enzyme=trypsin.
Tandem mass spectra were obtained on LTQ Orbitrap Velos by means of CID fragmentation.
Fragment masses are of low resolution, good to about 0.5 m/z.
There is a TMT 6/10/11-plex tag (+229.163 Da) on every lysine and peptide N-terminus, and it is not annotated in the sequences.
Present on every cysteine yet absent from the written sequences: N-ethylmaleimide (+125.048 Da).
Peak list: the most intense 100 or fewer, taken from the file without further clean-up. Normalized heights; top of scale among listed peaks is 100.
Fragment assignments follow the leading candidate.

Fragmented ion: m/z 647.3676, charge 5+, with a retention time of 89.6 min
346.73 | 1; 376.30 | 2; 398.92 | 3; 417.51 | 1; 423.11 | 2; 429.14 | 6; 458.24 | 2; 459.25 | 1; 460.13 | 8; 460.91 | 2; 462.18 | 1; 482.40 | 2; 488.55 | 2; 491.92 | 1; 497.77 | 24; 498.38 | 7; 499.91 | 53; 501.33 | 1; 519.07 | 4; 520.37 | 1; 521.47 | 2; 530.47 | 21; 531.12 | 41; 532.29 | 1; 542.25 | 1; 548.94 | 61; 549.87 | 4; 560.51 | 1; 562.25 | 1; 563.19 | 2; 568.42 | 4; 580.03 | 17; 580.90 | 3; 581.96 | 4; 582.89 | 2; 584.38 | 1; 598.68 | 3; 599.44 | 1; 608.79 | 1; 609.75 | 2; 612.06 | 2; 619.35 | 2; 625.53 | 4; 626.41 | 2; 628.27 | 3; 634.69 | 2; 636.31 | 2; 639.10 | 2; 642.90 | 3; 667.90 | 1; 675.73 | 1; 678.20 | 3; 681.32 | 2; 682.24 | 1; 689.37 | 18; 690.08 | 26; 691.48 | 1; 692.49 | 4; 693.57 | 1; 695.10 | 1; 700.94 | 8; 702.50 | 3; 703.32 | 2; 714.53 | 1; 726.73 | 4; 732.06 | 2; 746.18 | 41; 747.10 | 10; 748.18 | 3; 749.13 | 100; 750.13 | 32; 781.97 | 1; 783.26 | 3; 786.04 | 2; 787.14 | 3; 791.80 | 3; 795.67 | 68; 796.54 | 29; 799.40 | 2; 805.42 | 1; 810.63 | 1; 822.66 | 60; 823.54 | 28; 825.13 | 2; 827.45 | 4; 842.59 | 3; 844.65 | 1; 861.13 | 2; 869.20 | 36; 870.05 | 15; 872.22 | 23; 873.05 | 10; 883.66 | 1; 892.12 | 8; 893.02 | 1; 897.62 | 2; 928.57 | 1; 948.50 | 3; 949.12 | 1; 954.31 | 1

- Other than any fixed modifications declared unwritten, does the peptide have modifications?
  No reportable modification.

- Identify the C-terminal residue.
  K, that is, lysine.

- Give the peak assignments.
  376.30 y1 +K; 749.13 y8^2; 822.66 y9^2 +F; 872.22 y10^2 +V; 689.37 b10^2; 746.18 b11^2 +L; 795.67 b12^2 +V; 869.20 b13^2 +F

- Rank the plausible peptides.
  {"IDTHNIIVNQLVFPDPEKPCK": 0.99}

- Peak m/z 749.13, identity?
  The ion at m/z 749.13 is y8^2, corresponding to the last 8 residues (PDPEKPCK), charge 2+.